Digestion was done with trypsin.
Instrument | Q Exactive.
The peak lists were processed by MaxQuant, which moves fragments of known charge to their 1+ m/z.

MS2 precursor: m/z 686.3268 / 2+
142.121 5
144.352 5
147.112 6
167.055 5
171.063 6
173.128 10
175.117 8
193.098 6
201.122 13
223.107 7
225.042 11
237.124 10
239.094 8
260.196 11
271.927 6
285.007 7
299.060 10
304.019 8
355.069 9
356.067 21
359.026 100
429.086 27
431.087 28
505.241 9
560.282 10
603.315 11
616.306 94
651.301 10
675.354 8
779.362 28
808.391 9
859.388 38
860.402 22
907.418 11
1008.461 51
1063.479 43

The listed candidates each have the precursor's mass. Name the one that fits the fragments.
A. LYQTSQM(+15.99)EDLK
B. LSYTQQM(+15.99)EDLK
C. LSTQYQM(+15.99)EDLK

Choose B, LSYTQQM(+15.99)EDLK. The b and y ion matches total 4 for A, 7 for B and 5 for C.

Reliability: high, 99%
Explained peaks: y1 at 147.11 | y2 at 260.20 | y5 at 651.30 | y6 at 779.36 | y7 at 907.42 | y8 at 1008.46 | b2 at 201.12 | a2 at 173.13